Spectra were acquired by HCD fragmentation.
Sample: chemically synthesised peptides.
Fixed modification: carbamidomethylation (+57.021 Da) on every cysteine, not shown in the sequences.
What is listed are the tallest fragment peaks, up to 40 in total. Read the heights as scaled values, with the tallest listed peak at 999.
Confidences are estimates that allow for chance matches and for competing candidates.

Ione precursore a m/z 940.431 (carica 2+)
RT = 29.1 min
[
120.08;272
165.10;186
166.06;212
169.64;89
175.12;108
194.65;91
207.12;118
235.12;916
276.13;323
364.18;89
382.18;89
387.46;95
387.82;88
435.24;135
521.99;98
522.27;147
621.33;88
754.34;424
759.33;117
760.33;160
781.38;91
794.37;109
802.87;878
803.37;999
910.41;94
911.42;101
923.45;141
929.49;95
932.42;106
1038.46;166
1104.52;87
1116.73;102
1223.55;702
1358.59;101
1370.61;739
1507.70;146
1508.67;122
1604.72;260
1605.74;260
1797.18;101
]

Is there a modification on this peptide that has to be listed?
No modifications to list.

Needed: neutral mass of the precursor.
1878.847 Da, i.e. (m/z − 1.00728) × 2.

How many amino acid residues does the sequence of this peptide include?
15 residues in total.

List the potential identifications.
FQPHFGQQECVSPYR [firm, 99%]

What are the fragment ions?
y1 +R = 175.12, y3 +PY = 435.24, y4 +S = 522.27, y5 +V = 621.33, y6 +C = 781.38, y7 +E = 910.41, y8 +Q = 1038.46, y10 +GQ = 1223.55, y11 +F = 1370.61, y12 +H = 1507.70, y12^2+ = 754.34, y13 +P = 1604.72, y13^2+ = 802.87, b2 +FQ = 276.13, b11 = 1358.59, y13-NH3^2+ = 794.37, int PH-CO = 207.12, int PH = 235.12, int PHF = 382.18, Imm-F = 120.08, y13^2+ isotope = 803.37, y7 isotope = 911.42

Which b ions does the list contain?
b2 and b11.

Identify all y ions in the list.
y1, y3, y4, y5, y6, y7, y8, y10, y11, y12 and y13.